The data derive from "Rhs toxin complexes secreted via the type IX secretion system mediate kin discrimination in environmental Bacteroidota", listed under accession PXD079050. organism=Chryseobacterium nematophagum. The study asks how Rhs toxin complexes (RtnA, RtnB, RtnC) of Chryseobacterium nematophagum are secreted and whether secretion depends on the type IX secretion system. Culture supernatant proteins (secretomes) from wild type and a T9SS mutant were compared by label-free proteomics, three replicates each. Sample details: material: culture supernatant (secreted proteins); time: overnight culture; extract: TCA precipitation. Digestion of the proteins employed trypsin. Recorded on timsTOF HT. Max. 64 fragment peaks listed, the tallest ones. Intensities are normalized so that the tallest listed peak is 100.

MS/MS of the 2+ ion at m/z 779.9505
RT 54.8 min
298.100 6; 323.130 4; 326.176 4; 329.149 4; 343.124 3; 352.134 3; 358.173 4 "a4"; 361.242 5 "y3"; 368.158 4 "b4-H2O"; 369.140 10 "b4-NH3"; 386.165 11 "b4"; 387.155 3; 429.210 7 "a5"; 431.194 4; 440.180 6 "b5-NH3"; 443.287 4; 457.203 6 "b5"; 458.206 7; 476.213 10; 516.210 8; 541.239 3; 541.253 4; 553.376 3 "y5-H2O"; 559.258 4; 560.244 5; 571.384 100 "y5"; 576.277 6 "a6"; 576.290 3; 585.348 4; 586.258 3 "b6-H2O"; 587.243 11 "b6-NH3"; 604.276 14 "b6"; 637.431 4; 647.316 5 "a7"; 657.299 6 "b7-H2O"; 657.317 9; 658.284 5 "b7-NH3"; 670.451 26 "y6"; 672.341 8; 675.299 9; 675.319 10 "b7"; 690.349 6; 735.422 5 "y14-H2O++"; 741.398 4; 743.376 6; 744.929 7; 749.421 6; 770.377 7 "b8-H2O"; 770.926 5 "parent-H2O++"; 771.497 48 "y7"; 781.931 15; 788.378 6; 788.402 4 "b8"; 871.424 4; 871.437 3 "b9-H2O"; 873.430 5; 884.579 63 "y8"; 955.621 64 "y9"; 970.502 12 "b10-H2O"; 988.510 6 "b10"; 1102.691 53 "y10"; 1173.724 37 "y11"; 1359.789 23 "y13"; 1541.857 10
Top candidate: AQGEAFALTVPLITK, 0.99
PTMs: none
Molecular formula: C72H119N17O21
Calculated monoisotopic mass: 1557.8766 Da
Protein match: Tyrosine--tRNA ligase (tyrS, A0A3M7L9R5)
Protein's organism: Chryseobacterium nematophagum
Precursor neutral mass: 1557.886 Da